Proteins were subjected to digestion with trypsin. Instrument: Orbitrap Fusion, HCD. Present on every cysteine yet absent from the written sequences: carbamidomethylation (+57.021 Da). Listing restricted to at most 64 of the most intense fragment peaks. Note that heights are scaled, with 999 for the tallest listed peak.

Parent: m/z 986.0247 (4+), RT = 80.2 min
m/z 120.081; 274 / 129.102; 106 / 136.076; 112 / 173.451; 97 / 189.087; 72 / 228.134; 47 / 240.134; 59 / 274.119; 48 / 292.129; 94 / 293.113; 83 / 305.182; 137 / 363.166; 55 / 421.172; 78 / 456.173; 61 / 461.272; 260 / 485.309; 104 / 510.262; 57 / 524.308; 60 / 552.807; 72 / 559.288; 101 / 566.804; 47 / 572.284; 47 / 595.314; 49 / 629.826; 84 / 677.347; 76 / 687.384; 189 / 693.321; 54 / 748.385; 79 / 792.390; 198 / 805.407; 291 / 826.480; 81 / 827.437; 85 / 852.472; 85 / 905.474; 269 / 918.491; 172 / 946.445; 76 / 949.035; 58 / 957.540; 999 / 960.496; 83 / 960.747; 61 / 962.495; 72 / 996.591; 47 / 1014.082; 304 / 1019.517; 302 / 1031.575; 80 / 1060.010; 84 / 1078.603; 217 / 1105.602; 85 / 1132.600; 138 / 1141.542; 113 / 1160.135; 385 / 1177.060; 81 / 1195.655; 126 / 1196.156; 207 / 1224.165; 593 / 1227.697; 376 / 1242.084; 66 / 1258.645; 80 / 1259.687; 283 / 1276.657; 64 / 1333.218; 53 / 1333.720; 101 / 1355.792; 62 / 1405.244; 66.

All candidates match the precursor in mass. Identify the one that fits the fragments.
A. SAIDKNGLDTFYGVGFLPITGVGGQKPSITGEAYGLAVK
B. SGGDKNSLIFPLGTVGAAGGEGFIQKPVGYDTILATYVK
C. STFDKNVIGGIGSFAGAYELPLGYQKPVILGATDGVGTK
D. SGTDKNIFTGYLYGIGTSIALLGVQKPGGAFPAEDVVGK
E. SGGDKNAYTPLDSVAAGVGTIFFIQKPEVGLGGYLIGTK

Result: C, STFDKNVIGGIGSFAGAYELPLGYQKPVILGATDGVGTK. Matched fragment ions of the b and y series: 0 for A, 2 for B, 30 for C, 0 for D and 2 for E.

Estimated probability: 0.99
Assignments: 305.182: y3 | 461.272: y5 | 677.347: y7 | 748.385: y8 | 805.407: y9 | 918.491: y10 | 1031.575: y11 | 1227.697: y13 | 1355.792: y14 | 852.472: y17^2+ | 957.540: y19^2+ | 1014.082: y20^2+ | 1078.603: y21^2+ | 1160.135: y22^2+ | 1195.655: y23^2+ | 1224.165: y24^2+ | 1259.687: y25^2+ | 1333.218: y26^2+ | 1405.244: y28^2+ | 189.087: b2 | 693.321: b6 | 792.390: b7 | 905.474: b8 | 962.495: b9 | 1019.517: b10 | 510.262: b10^2+ | 1132.600: b11 | 566.804: b11^2+ | 595.314: b12^2+ | 1276.657: b13 | 129.102: y1-H2O | 949.035: y19-NH3^2+ | 1258.645: b13-H2O | 629.826: b13-H2O^2+ | 228.134: internal-IGG | 292.129: internal-YQ | 293.113: internal-YE | 363.166: internal-GSFA | 421.172: internal-GAYE | 559.288: internal-PLGYQ | 687.384: internal-PLGYQK | 120.081: immonium F | 136.076: immonium Y | 1196.156: y23^2+ isotope | 1333.720: y26^2+ isotope